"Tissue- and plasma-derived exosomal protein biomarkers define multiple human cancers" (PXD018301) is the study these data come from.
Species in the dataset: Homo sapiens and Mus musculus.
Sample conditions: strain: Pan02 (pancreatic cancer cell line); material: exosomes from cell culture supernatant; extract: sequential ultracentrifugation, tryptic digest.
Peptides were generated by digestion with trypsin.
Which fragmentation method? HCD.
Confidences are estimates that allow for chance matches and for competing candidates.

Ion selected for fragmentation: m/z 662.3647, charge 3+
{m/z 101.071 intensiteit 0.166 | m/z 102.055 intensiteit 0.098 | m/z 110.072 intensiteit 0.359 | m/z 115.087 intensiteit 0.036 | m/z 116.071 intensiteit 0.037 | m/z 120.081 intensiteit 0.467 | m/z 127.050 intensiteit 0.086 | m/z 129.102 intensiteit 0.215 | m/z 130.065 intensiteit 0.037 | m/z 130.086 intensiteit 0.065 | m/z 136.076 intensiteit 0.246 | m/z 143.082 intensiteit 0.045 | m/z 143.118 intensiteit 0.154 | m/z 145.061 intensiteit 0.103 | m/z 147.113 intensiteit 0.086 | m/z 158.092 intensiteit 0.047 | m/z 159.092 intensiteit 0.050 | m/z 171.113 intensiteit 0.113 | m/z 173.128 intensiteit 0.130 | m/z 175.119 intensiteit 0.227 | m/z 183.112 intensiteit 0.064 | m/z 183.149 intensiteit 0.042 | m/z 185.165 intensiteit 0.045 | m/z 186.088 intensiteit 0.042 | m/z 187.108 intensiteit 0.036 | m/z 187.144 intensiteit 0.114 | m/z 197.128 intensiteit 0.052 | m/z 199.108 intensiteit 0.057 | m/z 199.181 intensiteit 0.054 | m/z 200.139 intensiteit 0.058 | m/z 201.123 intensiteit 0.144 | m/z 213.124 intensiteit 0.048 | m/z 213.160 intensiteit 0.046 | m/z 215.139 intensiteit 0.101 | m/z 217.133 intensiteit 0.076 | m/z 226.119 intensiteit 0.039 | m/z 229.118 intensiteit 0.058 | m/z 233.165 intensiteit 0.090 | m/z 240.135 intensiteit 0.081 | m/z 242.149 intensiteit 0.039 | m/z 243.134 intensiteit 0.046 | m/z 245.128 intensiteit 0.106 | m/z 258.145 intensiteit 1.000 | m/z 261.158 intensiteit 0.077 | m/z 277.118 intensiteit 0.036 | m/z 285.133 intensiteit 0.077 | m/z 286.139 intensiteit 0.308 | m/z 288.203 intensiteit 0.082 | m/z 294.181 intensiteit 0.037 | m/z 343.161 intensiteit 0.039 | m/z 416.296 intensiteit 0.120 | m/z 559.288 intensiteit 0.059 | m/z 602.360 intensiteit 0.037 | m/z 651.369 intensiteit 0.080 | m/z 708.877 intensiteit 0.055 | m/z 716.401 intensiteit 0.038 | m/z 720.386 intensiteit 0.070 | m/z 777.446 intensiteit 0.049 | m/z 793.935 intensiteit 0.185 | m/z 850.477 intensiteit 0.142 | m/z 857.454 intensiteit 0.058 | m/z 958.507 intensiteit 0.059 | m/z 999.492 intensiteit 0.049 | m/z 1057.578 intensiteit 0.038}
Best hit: (+57.02)-DLIGIDNLVTPGREFIR
Est. probability: 25%
Also possible: D(+57.02)LIGIDNLVTPGREFIR [15%]
The doubt is over which residue is modified.
Fragment matches for the first candidate: y_1 175.119; y_2 288.203; y_11²⁺ 651.369; y_12²⁺ 708.877; y_14²⁺ 793.935; y_15²⁺ 850.477; b_2 286.139; y_1-NH3 158.092; y_7-NH3 857.454; y_8-NH3 958.507; y_9-NH3 1057.578; a_1 145.061; a_2 258.145; internal-IG-CO 143.118; internal-IG 171.113; internal-VT-CO 173.128; internal-VT-H2O 183.112; internal-LV-CO 185.165; internal-TP 199.108; internal-VT 201.123; internal-LV 213.160; internal-ID 229.118; internal-FI-CO 233.165; internal-FI 261.158; internal-EF 277.118; internal-IDN 343.161; imm(E) 102.055; imm(F) 120.081